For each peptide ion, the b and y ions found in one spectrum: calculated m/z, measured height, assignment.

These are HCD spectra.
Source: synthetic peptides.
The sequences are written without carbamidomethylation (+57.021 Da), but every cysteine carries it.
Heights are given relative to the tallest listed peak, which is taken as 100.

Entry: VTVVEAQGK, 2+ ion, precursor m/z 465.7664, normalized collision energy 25
147.113 1 y1
201.123 56 b2
202.119 1 y4++
204.134 4 y2
266.640 1 y5++
300.192 8 b3
316.174 2 y6++
332.193 4 y3
365.708 13 y7++
399.260 3 b4
403.230 12 y4
416.232 7 y8++
528.303 1 b5
532.273 39 y5
599.340 1 b6
631.341 78 y6
727.398 1 b7
730.409 100 y7
784.420 1 b8
831.457 29 y8

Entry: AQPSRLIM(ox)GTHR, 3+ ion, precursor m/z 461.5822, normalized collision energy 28
175.119 2 y1
200.103 11 b2
207.116 1 y3++
309.145 1 y5++
312.178 1 y2
365.687 1 y6++
470.247 1 y4
500.279 1 y8++
543.795 2 y9++
592.322 100 y10++
617.282 1 y5
843.451 1 y7

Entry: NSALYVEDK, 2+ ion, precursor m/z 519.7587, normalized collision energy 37
147.113 63 y1
202.082 59 b2
262.140 34 y2
273.119 49 b3
327.161 9 y5++
391.182 43 y3
490.251 50 y4
653.314 100 y5
766.398 84 y6
837.435 52 y7
924.467 18 y8

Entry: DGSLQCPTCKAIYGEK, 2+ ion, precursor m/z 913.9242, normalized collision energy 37
147.113 31 y1
173.056 14 b2
260.088 100 b3
276.155 6 y2
333.177 40 y3
373.172 18 b4
496.240 71 y4
501.230 6 b5
583.797 12 y10++
609.324 25 y5
661.261 7 b6
663.813 13 y11++
680.361 39 y6
808.456 14 y7
968.487 16 y8
1069.535 17 y9
1166.587 89 y10
1218.524 7 b11
1326.618 32 y11

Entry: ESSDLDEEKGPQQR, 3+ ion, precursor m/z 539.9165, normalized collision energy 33
175.119 17 y1
217.082 15 b2
303.178 11 y2
357.206 22 y6++
421.728 13 y7++
486.249 25 y8++
528.289 21 y4
543.762 100 y9++
585.310 71 y5
600.304 58 y10++
657.818 26 y11++
701.334 29 y12++
713.405 17 y6
744.850 15 y13++
842.448 13 y7

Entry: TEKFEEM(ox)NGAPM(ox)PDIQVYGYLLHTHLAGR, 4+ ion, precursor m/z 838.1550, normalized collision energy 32
175.119 24 y1
180.100 9 b3++
231.098 9 b2
232.140 15 y2
303.178 21 y3
359.193 7 b3
396.217 13 y7++
416.262 13 y4
452.759 7 y8++
456.194 7 b7++
506.261 12 b4
513.216 8 b8++
541.727 25 b9++
553.320 45 y5
577.245 4 b10++
619.332 16 y16+++
619.344 16 y11++
635.304 12 b5
651.683 12 y17+++
654.368 42 y6
700.875 30 y12++
733.046 21 y19+++
750.410 32 y13++
764.346 14 b6
791.427 45 y7
814.439 20 y14++
870.981 19 y15++
904.511 22 y8
928.494 7 y16++
977.021 100 y17++
1017.595 12 y9
1050.538 11 y18++
1099.065 18 y19++
1153.483 22 b10
1237.680 27 y11
1400.743 33 y12
1499.812 9 y13

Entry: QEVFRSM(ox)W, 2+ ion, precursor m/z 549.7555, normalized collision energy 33
205.097 25 y1
258.108 25 b2
352.133 4 y2
357.177 7 b3
374.193 1 b6++
421.205 4 y6++
439.165 3 y3
447.711 30 b7++
595.266 45 y4
660.346 5 b5
742.334 100 y5
747.378 4 b6
841.403 88 y6
894.414 5 b7
970.445 17 y7

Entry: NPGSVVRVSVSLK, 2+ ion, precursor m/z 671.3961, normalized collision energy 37
147.113 100 y1
212.103 34 b2
260.197 17 y2
347.229 24 y3
533.329 9 y5
537.338 8 y10++
565.848 8 y11++
614.375 57 y12++
788.499 9 y7
887.567 19 y8
986.636 14 y9
995.563 10 b10
1073.668 22 y10
1082.595 29 b11
1130.689 32 y11
1195.679 15 b12

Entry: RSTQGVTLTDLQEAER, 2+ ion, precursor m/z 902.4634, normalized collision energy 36
175.119 62 y1
375.199 34 y3
530.268 10 b5
530.275 10 b10++
629.337 12 b6
745.384 100 y6
843.468 8 b8
1059.543 99 b10
1175.590 31 y10
1331.680 10 y12
1429.728 12 b13

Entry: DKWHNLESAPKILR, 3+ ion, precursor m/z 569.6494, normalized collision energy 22
175.119 14 y1
244.129 32 b2
313.721 28 y5++
392.756 45 y7++
397.701 6 b6++
430.208 15 b3
462.222 9 b7++
541.257 30 b9++
567.267 12 b4
570.840 22 y10++
626.435 26 y5
639.370 75 y11++
732.410 100 y12++
923.437 13 b7